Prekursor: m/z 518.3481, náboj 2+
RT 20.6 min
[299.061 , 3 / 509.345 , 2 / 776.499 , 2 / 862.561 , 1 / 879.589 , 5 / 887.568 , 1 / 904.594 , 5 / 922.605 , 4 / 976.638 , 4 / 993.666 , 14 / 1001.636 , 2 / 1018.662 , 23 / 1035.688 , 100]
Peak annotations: {"879.589": "y7", "776.499": "b6", "904.594": "b7", "862.561": "y7-NH3", "887.568": "b7-NH3", "509.345": "parent-H2O²⁺", "1035.688": "parent"}
Potential peptides:
1. RPRLPRKL - highly likely
Formula: C46H86N18O9 | Theoretical neutral mass: 1034.6825 Da | Cleavages seen: 3 of 7 | Protein: INO80 complex subunit E (INO80E, Q8NBZ0) | Location: 163-170 | Order taken from the database: P2-R6

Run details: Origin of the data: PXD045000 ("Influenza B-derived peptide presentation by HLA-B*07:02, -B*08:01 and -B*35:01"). Taxon: Homo sapiens. Keep in mind that nobody digested this sample with a protease before measuring it. Mass spectrometer: Q Exactive.